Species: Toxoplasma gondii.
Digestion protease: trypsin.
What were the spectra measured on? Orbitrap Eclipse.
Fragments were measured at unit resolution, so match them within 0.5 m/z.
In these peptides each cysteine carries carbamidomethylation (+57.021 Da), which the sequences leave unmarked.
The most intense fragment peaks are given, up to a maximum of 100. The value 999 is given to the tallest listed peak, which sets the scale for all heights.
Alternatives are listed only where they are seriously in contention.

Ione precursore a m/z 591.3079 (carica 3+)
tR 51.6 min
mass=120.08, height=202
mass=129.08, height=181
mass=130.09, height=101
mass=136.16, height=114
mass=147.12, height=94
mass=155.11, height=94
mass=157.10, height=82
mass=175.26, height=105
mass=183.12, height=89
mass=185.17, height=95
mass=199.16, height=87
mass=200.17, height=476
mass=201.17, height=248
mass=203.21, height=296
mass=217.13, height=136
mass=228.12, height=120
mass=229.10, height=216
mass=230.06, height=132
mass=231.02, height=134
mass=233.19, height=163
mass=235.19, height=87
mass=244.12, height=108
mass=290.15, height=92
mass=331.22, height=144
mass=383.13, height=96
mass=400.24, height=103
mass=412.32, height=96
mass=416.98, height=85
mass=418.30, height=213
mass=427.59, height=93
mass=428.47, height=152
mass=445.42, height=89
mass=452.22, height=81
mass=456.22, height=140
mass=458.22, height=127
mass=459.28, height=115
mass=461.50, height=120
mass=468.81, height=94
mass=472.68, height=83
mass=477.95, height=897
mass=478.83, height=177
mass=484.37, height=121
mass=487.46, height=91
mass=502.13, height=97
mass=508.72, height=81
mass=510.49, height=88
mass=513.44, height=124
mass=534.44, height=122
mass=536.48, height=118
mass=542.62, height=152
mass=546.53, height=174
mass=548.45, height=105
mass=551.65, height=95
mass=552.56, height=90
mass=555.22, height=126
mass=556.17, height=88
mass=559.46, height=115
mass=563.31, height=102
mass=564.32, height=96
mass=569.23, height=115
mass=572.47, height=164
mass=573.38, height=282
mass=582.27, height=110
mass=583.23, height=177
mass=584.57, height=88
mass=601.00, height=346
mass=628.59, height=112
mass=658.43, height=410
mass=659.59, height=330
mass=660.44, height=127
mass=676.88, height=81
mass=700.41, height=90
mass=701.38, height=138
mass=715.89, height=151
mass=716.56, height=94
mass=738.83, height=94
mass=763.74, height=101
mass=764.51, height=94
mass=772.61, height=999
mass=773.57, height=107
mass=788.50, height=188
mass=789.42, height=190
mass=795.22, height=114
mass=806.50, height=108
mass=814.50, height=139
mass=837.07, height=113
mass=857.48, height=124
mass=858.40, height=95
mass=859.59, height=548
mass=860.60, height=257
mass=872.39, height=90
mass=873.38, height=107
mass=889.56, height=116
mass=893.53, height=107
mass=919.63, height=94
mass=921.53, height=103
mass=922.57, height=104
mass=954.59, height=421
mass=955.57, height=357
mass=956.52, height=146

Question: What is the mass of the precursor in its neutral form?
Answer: 1770.902 Da; that is (m/z − 1.00728) times 3.

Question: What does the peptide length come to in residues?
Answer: 17 residues in total.

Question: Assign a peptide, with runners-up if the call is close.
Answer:
1. EVIAATDNVAEIQSPSK, confident

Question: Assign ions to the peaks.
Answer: 147.12 -> y1, 229.10 -> b2, 331.22 -> y3, 418.30 -> y4, 484.37 -> b5, 546.53 -> y5, 700.41 -> b7, 772.61 -> y15^2+, 788.50 -> y7, 814.50 -> b8, 859.59 -> y8, 860.60 -> y8 isotope

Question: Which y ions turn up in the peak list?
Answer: y1, y3, y4, y5, y7, y8 and y15.

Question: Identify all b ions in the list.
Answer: b2, b5, b7 and b8.

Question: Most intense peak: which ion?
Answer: The ion at m/z 772.61 is y15^2+, corresponding to the last 15 residues (IAATDNVAEIQSPSK), charge 2+.